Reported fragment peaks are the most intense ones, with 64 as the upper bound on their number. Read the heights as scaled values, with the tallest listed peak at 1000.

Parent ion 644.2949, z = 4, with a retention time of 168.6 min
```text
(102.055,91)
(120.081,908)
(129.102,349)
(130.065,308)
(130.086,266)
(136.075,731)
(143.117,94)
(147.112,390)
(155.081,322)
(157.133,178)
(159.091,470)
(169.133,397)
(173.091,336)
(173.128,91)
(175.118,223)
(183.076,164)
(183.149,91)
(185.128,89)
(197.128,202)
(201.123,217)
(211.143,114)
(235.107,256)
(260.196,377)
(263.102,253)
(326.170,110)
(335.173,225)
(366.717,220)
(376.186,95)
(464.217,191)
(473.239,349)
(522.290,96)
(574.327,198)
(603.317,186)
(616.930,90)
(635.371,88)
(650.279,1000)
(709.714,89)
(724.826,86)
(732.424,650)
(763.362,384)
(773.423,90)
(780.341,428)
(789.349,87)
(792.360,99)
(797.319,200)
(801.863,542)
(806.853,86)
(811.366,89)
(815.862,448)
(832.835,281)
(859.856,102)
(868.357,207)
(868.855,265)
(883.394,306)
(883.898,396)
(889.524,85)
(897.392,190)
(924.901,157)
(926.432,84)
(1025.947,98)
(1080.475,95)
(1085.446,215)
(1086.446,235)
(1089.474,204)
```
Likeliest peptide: EAPVETVLAAWEWGAYLGEEGMK with a calcium ion in place of two protons (+37.947 Da); the site is not settled
Confidence: fairly confident, 90%
Matched peaks: 650.279 (y6); 136.075 (Imm-Y); 159.091 (Imm-W); 147.112 (y1); 763.362 (y7); 129.102 (y1-H2O); 173.091 (a2); 832.835 (y14²⁺); 130.086 (y1-NH3); 868.855 (y15²⁺ M+1); 335.173 (y3); 868.357 (y15²⁺); 1089.474 (y19²⁺); 797.319 (y13²⁺); 464.217 (y4); 183.076 (b2-H2O); 924.901 (y16²⁺); 326.170 (int. PVE); 1080.475 (y19-H2O²⁺); 102.055 (a1); 926.432 (y8)

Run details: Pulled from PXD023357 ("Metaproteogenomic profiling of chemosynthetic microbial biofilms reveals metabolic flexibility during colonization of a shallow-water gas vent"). The sample: organism: microbial mat metagenome (Epsilon- and Gammaproteobacteria); material: filamentous microbial biofilm; setting: shallow-water marine gas vent, about 3 m depth; extract: total protein, Laemmli buffer and urea, in-gel trypsin digest; method: label-free nanoLC-MS/MS, C18, Q Exactive HF, data-dependent acquisition. The protease used was trypsin.